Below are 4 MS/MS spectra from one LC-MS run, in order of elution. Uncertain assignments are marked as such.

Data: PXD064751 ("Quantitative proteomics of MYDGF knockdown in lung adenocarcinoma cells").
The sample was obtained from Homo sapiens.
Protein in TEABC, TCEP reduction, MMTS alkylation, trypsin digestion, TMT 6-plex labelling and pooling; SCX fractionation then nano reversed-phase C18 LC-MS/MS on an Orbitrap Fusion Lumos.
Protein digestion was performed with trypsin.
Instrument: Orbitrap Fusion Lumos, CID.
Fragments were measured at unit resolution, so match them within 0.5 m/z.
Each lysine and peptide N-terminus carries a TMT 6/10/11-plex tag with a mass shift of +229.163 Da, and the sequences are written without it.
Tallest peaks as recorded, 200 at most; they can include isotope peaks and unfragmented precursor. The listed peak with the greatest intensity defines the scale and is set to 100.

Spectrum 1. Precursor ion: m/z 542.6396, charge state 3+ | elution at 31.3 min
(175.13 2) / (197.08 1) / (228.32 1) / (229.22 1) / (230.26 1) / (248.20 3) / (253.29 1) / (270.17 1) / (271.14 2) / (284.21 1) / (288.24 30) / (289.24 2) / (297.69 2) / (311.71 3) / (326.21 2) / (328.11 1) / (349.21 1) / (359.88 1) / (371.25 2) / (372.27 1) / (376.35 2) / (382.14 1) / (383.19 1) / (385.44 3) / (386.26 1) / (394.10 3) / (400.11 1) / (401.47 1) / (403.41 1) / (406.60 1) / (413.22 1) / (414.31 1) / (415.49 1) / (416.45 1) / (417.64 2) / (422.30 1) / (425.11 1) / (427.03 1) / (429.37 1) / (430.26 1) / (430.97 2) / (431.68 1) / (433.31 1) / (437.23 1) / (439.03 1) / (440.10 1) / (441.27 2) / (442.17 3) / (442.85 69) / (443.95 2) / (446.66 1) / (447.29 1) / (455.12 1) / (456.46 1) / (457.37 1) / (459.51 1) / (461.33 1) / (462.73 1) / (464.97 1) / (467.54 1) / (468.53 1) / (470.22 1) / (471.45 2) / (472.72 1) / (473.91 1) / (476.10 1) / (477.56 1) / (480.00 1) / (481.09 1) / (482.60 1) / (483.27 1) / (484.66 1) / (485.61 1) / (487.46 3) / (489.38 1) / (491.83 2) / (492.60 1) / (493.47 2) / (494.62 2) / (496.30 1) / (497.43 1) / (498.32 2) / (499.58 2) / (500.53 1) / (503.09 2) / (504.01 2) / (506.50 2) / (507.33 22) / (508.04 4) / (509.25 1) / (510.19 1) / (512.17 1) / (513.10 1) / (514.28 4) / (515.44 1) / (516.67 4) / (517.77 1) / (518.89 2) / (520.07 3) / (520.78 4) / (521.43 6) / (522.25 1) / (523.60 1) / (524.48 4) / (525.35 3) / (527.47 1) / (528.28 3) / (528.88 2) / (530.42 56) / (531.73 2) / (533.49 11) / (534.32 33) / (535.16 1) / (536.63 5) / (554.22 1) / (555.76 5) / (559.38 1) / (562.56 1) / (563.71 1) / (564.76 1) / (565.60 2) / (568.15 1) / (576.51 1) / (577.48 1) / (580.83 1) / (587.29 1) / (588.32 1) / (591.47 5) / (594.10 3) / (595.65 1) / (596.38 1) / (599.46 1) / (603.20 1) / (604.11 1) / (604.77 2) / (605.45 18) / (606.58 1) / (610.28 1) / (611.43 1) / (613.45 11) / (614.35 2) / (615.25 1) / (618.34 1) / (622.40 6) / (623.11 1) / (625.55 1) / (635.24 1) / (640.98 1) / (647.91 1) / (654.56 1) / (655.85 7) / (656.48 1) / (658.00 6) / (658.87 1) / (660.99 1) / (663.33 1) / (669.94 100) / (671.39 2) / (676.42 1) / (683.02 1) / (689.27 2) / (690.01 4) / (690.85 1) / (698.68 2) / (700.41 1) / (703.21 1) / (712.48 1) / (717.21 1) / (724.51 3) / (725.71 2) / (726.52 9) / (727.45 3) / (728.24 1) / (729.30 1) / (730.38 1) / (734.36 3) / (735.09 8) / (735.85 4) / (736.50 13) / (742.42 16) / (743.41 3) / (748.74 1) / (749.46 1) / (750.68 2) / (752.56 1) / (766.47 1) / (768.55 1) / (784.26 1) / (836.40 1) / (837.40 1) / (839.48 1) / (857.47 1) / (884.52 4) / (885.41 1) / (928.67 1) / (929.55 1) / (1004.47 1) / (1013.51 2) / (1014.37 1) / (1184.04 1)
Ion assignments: 175.13 (y1+); 442.85 (y8++); 498.32 (b9-H2O++); 507.33 (b9++); 520.78 (y10++); 613.45 (y5+); 614.35 (y5+ M+1); 724.51 (b6-H2O+); 726.52 (b13++); 742.42 (b6+); 743.41 (b6+ M+1); 884.52 (y8+); 885.41 (y8+ M+1)
Candidates, best first:
  GLGEGVPSSQRGPR	0.60

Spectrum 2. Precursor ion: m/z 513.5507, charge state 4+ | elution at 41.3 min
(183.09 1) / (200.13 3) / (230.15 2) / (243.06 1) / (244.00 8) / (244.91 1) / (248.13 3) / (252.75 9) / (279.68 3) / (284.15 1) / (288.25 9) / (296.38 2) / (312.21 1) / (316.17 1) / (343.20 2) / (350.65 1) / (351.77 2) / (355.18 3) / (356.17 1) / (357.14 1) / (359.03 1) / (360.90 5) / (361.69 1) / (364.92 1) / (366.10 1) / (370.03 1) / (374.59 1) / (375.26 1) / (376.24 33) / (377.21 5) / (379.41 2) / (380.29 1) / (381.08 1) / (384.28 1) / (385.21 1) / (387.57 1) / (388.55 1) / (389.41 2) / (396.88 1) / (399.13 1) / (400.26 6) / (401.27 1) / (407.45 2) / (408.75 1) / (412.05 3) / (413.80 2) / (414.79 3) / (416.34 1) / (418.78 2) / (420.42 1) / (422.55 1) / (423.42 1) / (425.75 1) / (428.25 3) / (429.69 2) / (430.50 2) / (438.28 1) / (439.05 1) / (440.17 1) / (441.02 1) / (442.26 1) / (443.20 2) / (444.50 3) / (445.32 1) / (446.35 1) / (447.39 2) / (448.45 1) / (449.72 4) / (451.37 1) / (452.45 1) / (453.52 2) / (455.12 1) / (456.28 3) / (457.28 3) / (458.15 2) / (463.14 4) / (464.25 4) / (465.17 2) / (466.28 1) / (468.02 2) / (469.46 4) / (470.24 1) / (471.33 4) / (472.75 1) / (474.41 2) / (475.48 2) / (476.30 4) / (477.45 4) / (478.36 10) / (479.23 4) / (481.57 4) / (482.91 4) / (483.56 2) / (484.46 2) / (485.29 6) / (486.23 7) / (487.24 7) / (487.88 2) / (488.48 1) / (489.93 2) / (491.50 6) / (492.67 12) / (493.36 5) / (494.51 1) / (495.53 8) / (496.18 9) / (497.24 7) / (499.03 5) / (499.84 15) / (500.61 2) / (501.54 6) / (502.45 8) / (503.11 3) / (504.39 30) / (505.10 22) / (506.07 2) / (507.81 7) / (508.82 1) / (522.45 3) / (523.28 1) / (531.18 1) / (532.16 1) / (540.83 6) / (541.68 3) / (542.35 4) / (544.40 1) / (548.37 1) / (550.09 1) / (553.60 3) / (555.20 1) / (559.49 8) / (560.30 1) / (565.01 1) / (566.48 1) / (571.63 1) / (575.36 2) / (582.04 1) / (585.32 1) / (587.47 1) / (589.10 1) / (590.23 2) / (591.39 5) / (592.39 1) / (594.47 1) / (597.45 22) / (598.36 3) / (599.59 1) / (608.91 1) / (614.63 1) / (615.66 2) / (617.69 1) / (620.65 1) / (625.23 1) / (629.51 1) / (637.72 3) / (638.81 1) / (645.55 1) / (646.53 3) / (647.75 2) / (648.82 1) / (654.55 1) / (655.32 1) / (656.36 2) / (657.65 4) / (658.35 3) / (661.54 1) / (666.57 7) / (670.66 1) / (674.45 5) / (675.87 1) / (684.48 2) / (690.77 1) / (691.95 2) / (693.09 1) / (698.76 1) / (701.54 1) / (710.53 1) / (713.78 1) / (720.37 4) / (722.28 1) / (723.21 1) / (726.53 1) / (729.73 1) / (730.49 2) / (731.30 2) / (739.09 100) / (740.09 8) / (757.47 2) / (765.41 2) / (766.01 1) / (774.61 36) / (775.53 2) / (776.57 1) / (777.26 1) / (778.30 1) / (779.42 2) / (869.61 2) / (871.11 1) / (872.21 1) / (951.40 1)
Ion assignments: 252.75 (y2++); 288.25 (y3++); 376.24 (y1+); 377.21 (y1+ M+1); 478.36 (b2+); 479.23 (b2+ M+1); 504.39 (y2+); 591.39 (b3+); 592.39 (b3+ M+1); 597.45 (b8++); 720.37 (b4+); 739.09 (b11++); 774.61 (b12++)
Candidates, best first:
  TFLEGFRLPGEAQK	0.99
Chemical formula: C89[13C]8H153N21[15N]2O25 | Calculated monoisotopic mass: 2050.1617 Da | Mass error: +5.8 ppm | Matched intensity: 37% | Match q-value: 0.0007

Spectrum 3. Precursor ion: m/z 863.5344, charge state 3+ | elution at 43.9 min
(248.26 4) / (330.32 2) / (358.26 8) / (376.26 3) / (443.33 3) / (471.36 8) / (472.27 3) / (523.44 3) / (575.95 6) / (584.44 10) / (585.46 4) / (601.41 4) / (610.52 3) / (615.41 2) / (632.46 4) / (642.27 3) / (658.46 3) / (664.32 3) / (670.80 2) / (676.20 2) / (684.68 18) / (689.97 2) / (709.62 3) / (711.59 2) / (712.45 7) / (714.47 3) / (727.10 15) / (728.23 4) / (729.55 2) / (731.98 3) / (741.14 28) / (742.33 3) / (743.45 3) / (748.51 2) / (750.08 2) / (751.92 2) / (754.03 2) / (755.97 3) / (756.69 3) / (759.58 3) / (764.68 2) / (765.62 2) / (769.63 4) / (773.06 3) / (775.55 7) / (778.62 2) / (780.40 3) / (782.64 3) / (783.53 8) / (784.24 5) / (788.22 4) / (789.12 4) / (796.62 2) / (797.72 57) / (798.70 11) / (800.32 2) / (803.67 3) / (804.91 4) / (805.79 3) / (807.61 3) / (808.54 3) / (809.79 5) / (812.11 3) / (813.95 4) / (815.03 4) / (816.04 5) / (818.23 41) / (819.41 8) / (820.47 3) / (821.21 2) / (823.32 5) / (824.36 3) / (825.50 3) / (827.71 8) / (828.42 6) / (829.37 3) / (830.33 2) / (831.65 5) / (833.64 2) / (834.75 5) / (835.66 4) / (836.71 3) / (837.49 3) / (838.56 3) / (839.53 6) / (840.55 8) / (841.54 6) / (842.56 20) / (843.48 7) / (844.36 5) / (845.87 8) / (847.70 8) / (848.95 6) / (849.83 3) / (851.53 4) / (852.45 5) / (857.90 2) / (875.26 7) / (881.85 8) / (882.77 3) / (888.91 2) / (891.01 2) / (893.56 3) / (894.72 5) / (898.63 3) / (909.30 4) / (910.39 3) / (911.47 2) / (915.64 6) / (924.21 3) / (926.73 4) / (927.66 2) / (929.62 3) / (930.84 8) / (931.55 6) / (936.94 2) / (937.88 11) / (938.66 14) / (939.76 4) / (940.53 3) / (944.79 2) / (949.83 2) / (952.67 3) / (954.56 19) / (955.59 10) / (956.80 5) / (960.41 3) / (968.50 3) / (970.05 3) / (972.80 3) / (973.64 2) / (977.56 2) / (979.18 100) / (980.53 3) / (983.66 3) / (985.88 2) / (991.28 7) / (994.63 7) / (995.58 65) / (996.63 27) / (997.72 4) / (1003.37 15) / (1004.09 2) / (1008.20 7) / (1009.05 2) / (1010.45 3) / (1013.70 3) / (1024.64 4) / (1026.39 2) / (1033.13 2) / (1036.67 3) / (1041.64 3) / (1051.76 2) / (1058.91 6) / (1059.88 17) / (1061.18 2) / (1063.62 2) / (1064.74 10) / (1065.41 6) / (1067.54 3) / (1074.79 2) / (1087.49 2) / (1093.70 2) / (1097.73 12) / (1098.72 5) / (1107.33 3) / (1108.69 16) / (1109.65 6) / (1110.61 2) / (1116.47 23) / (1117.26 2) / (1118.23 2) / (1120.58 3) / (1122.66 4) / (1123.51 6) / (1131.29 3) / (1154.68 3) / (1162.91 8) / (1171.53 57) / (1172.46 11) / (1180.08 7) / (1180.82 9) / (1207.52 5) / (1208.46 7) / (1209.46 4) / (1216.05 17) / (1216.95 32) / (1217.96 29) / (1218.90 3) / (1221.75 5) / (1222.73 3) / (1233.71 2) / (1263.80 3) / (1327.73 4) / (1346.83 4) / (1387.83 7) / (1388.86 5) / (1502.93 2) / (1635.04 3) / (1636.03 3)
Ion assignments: -
Candidates, best first: no confident match

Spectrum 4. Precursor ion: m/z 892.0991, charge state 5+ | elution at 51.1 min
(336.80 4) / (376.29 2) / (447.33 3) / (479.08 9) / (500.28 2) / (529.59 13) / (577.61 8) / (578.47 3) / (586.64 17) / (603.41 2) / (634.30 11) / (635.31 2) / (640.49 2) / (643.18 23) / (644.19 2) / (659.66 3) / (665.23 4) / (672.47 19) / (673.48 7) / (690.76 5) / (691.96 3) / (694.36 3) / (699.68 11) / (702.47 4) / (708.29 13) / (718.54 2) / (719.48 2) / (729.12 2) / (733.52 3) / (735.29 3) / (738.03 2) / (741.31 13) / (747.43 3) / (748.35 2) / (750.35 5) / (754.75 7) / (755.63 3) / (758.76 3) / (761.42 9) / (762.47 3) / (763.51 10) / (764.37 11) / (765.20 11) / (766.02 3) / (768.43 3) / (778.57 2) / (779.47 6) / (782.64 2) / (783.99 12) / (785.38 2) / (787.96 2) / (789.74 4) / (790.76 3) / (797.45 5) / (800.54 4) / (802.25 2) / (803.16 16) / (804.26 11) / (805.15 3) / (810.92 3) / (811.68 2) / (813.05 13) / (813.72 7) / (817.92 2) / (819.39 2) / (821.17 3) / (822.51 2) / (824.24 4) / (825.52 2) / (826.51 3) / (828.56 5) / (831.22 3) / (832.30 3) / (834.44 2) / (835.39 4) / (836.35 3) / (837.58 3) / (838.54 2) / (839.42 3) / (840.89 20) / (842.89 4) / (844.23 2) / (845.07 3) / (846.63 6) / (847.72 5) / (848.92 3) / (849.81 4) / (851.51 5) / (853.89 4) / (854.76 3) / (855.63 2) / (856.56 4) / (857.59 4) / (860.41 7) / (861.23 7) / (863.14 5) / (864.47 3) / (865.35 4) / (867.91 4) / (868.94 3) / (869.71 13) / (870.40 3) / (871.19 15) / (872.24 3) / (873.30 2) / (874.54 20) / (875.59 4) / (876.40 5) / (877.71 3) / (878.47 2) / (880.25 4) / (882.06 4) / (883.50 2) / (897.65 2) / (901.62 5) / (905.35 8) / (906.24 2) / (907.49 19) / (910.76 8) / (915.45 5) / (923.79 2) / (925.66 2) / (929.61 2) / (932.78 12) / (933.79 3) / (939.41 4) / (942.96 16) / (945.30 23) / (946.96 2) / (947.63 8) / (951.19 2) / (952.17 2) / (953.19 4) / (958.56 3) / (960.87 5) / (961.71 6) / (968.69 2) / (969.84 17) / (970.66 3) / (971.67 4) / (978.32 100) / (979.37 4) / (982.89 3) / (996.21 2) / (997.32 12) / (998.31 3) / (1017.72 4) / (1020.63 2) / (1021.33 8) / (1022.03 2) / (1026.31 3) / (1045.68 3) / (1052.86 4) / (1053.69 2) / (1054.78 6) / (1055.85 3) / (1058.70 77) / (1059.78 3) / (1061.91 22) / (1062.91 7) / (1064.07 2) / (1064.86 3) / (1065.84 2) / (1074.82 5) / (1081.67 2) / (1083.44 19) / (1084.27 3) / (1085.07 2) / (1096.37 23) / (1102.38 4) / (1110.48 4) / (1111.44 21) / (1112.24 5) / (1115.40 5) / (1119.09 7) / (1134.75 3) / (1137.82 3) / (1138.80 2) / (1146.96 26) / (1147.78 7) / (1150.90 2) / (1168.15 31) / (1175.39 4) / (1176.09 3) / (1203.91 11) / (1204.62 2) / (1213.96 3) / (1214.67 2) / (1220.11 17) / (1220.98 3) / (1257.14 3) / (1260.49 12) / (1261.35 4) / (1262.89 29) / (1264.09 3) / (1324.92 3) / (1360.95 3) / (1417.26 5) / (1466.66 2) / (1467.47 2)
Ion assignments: 376.29 (y1+); 447.33 (y2+); 479.08 (y6++); 529.59 (y7++); 586.64 (y8++); 640.49 (b4+); 643.18 (y9++); 672.47 (y4+); 673.48 (y4+ M+1); 699.68 (y10++); 763.51 (y11++); 800.54 (y5+); 813.05 (y12++); 826.51 (b5+); 869.71 (y13++); 905.35 (y14++); 925.66 (b6+); 932.78 (b15++); 969.84 (y15++); 997.32 (b16++); 1061.91 (b17++); 1083.44 (y18++ or b8+); 1111.44 (b18++); 1146.96 (b19++); 1168.15 (y20++); 1203.91 (b21++); 1260.49 (b22++)
Candidates, best first:
  VIVVWVGTNNHENTAEEVAGGIEAIVQLINTRQPQAK	0.99
Chemical formula: C191[13C]8H325N53[15N]2O60 | Calculated monoisotopic mass: 4455.4280 Da | Mass error: +7.0 ppm | Matched intensity: 26% | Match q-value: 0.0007